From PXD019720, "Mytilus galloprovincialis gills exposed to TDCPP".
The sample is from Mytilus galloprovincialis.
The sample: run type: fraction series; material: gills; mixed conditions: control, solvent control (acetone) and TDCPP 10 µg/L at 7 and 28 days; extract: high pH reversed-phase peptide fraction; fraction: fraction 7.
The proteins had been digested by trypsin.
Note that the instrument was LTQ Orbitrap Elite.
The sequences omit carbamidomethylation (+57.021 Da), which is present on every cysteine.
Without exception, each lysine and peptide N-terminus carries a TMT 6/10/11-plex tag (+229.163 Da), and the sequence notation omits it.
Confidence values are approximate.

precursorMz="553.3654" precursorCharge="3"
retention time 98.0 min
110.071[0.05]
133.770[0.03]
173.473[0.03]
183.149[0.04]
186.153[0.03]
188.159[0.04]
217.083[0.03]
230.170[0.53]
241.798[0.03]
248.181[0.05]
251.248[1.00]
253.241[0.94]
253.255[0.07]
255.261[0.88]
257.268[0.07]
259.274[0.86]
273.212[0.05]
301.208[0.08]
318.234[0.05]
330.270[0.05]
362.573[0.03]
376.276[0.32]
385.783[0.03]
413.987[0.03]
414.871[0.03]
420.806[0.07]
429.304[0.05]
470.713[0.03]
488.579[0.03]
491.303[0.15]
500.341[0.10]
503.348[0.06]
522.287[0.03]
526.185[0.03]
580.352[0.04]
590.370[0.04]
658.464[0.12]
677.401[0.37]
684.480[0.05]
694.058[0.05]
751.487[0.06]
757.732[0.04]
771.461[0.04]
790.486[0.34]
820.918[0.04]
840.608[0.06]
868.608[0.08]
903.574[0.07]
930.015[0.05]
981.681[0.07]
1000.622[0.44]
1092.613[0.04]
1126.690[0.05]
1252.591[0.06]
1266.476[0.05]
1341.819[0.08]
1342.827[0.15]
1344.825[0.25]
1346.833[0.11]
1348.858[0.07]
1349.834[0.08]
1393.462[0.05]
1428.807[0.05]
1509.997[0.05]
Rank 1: AKPILSVDK
P(correct): 99%
Lower-ranked matches: n/a
Molecular formula: C68[13C]12H139N14[15N]3O19
Monoisotopic mass: 1657.0747 Da
Source protein: NADH dehydrogenase [ubiquinone] 1 alpha subcomplex subunit 6 (MGAL_10B086371, A0A8B6HE36)
Residues: 17-25
Taxon: Mytilus galloprovincialis
Peak assignments: {"tag ion": 230.170, "a1": 273.212, "b1": 301.208, "y1": 376.276, "y2": 491.303, "y3": 590.370, "b2": 658.464, "y4": 677.401, "y5": 790.486, "a4": 840.608, "b4": 868.608, "y6": 903.574, "b5": 981.681, "y7": 1000.622}